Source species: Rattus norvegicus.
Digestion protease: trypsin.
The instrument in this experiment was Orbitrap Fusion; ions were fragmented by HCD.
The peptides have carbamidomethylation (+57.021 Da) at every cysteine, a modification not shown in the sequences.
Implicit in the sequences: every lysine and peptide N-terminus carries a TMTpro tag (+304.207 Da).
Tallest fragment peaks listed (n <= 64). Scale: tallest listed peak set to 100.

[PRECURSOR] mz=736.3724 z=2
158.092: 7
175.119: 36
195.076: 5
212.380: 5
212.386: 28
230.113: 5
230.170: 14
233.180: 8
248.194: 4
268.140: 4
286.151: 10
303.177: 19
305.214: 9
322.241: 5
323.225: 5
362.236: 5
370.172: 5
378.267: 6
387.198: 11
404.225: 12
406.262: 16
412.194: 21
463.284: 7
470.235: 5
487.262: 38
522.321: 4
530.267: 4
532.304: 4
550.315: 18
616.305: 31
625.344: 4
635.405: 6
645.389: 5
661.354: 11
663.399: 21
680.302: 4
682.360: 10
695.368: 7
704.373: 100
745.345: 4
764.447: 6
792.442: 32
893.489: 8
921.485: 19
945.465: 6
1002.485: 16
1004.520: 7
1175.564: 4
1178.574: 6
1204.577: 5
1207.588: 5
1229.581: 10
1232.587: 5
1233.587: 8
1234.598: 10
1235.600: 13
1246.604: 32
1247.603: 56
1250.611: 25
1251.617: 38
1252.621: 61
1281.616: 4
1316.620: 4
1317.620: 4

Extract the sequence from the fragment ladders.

The precursor m/z of 736.3724 at charge 2+ translates to a neutral mass of 1470.730 Da.

From a start of water plus a proton (19.018), the y ions read from the C-terminal end:
y1 175.119: +156.101 = R
y2 303.177: +128.058 = Q
y3 404.225: +101.048 = T
y5 680.302: +276.077 = a gap consistent with E + M(+15.99)
Spacing between the final y ion and MH+: 791.44 = an unread stretch

In the b series, reading runs from the N-terminus and begins at a proton (1.007):
b1 406.262: +405.255 = T with the terminal +304.21
b2 463.284: +57.022 = G
b3 550.315: +87.031 = S
b4 663.399: +113.084 = L/I
b5 792.442: +129.043 = E
b6 921.485: +129.043 = E

From b 921.485, y 404.225 and the neutral mass: 147.03 = M(+15.99)

This spectrum was matched to TGSLEEM(+15.99)TQR, which has a computed mass of 1470.731 Da. The ladders do not distinguish L from I.

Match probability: 0.99
Explained peaks: parent-CH4SO++ 704.37; y4-CH4SO 487.26; y1 175.12; b5 792.44; y5-CH4SO 616.31; b4 663.40; b6 921.49; y2 303.18; b3 550.32; y9-CH4SO 1002.49; b1 406.26; y3 404.23; y3-NH3 387.20; y2-NH3 286.15; whole tag 305.21; a6 893.49; y1-NH3 158.09; b2 463.28; b7-CH4SO 1004.52; y8-CH4SO 945.47; a1 378.27; a4 635.41; a5 764.45; b4-H2O 645.39; a3 522.32; y6-CH4SO 745.35; b3-H2O 532.30; y5 680.30